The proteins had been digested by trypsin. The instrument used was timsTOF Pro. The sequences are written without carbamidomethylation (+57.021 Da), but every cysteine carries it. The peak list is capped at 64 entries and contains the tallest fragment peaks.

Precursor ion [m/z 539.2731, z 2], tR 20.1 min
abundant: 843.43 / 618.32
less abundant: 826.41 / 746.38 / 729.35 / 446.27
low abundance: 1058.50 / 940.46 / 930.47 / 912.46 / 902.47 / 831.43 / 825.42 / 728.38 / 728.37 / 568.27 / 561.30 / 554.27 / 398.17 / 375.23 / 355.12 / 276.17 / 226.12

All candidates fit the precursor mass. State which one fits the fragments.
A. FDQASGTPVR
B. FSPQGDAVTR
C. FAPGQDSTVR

Answer: B
Matched b and y ions stand at 1 for A, 8 for B and 2 for C.

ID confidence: almost certain, 99%
Identified fragments:
| m/z | ion |
|---|---|
| 276.17 | y_2 |
| 375.23 | y_3 |
| 398.17 | internal PQGD |
| 446.27 | y_4 |
| 561.30 | y_5 |
| 568.27 | internal PQGDAV |
| 618.32 | y_6 |
| 728.37 | y_7-H2O |
| 729.35 | y_7-NH3 |
| 746.38 | y_7 |
| 825.42 | y_8-H2O |
| 826.41 | y_8-NH3 |
| 843.43 | y_8 |
| 912.46 | y_9-H2O |
| 930.47 | y_9 |